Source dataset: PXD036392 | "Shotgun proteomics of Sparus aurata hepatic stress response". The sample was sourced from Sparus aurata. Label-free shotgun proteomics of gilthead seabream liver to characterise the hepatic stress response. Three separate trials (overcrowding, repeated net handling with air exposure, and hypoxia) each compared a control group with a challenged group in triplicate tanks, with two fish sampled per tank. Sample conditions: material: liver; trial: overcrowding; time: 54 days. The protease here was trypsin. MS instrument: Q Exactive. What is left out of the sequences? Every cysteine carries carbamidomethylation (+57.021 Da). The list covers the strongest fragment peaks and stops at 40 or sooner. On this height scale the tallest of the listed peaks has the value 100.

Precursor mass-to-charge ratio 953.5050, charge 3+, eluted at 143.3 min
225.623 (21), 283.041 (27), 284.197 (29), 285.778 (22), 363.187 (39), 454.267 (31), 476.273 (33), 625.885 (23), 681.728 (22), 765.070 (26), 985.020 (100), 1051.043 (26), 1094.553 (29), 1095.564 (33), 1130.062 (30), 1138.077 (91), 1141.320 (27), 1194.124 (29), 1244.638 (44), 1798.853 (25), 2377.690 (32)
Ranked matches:
- ALVSTISSMPFSEAEAHRLIEILSEK (confidence 60%)
Precursor neutral mass: 2857.493 Da
Annotated peaks:
m/z 284.197: b3
m/z 363.187: y3
m/z 454.267: b5-H2O
m/z 476.273: y4
m/z 985.020: y17 2+
m/z 1194.124: y21 2+
m/z 1244.638: y22 2+